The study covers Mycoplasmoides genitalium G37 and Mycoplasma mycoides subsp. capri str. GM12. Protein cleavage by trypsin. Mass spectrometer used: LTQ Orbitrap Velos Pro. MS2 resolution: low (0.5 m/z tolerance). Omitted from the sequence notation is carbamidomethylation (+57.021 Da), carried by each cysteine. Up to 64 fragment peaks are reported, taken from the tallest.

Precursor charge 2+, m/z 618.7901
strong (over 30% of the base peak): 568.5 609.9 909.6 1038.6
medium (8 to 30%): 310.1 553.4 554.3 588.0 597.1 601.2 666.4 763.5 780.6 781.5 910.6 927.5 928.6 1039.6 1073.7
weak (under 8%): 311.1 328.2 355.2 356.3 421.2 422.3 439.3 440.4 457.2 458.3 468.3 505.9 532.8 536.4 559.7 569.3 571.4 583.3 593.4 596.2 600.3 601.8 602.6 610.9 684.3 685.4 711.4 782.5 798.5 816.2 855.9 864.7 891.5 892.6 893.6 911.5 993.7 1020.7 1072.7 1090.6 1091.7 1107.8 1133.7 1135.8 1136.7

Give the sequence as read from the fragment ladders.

At charge 2+, a precursor m/z of 618.7901 gives a neutral mass of 1235.566 Da.

In the y series, reading runs from the C-terminus and begins at water plus a proton (19.018):
y? 553.4: +534.4 = a stretch of undetermined residues
y? 780.6: +227.2 = a mass that would fit A + R, or K/Q + V, or L/I + N
y? 909.6: +129.0 = E
y? 1038.6: +129.0 = E
Mass difference, last y ion to MH+: 198.0 = a mass that would fit P + T, or V + V

Series: b; read from: N-terminus; start: a proton (1.007):
b? 328.2: +327.2 = a stretch of undetermined residues
b? 457.2: +129.0 = E
b? 571.4: +114.2 = N
b? 684.3: +112.9 = L/I
b? 798.5: +114.2 = N
b? 927.5: +129.0 = E
b? 1090.6: +163.1 = Y
Between the last b ion and the whole peptide (MH+ - H2O): 128.0 = K/Q

These steps get as far as <198.0>EENLNEY(K/Q), leaving the gaps open. L is written for L/I.

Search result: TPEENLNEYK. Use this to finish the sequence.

- TP: calculated 198.100, observed 198.0
Peptide mass: 1235.567 Da (calculated).

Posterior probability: 99%
Peak identities: 310.1: y2 or b3-18 | 328.2: b3 | 421.2: y3-18 | 422.3: y3-17 | 457.2: b4 | 536.4: y4-17 | 553.4: y4 | 568.5: y9^2 | 571.4: b5 | 609.9: precursor-18^2 | 666.4: y5 or b6-18 | 684.3: b6 | 685.4: b6 13C | 763.5: y6-17 | 780.6: y6 | 798.5: b7 | 891.5: y7-18 | 909.6: y7 | 927.5: b8 | 928.6: b8 13C | 1020.7: y8-18 | 1038.6: y8 | 1039.6: y8 13C | 1073.7: b9-17 | 1090.6: b9 | 1091.7: b9 13C